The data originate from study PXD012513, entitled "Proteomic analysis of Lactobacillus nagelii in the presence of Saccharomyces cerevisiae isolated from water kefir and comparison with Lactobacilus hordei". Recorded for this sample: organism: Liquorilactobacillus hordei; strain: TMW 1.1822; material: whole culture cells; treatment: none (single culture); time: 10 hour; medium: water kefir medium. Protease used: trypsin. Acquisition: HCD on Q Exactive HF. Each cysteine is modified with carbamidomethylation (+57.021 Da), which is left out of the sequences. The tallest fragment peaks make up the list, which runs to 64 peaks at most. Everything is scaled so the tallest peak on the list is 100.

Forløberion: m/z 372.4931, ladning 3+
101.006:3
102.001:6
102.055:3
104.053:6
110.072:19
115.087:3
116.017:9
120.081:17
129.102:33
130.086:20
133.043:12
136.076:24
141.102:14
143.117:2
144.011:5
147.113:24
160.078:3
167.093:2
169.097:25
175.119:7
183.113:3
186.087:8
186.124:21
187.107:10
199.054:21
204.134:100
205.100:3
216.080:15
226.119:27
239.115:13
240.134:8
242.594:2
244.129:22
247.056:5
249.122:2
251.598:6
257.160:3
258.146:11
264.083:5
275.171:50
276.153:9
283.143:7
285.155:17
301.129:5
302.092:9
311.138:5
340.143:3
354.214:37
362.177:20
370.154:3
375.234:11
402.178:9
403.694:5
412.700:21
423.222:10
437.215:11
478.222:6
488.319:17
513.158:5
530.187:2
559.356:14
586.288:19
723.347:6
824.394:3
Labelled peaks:
y1 +K 147.11
y2 +E 276.15
y3 +F 423.22
y4 +Y 586.29
y5 +H 723.35
y5^2 362.18
y6 +T 824.39
y6^2 412.70
y7^2 +M 478.22
b4 530.19
y1-H2O 129.10
y1-NH3 130.09
y2-H2O 258.15
y6-H2O^2 403.69
a1 133.04
a2 264.08
int. MTH 370.15
int. THY 402.18
immonium E 102.06
immonium M 104.05
immonium H 110.07
immonium F 120.08
immonium Y 136.08
Best match: CMTHYFEK
Chance of being right: 0.99
Modifications: only the fixed ones | Theoretical neutral mass: 1114.4576 Da | Matched intensity: 35% | Bonds covered: 7 of 7 | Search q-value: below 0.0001
Probably co-isolated: GGAALSIR, charge 2, m/z 372.72; its peaks: y1 175.12, b3 186.09, y3 375.23, y4 488.32, y5 559.36